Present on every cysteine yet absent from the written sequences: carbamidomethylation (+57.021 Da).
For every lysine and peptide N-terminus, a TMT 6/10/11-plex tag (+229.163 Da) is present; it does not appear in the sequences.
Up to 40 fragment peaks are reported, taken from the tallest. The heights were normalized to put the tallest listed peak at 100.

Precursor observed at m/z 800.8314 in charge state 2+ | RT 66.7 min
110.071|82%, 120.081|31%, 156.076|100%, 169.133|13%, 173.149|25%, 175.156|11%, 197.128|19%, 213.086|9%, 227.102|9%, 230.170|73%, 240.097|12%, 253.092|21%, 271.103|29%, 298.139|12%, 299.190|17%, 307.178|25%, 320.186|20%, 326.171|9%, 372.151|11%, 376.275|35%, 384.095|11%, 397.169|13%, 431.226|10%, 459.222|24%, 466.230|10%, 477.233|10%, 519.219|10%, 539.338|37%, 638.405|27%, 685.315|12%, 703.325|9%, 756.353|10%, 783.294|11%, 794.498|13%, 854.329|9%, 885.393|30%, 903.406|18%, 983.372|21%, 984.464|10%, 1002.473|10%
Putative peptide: S[Phospho]CPEAEVFTDH (prob. 0.99)
Matched intensity: 61%; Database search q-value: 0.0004; Observed mass: 1599.648 Da; Order not fixed by the main ion series: C2-E4
Labelled peaks: y1 156.076, Imm-H 110.071, whole tag 230.170, Imm-F 120.081, b6-98 885.393, y2 271.103, b2-98 459.222, y2-18 253.092, b6 983.372, b1 397.169, b4-98 685.315, internal-PEA 298.139, y3 372.151, b4 783.294, internal-EVFT 477.233, y4 519.219, b7-98 984.464, b5-98 756.353, internal-PE 227.102, b5 854.329

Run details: Origin (species): Homo sapiens. Digestion was done with trypsin. The mass spectrometer used for acquisition was Q Exactive.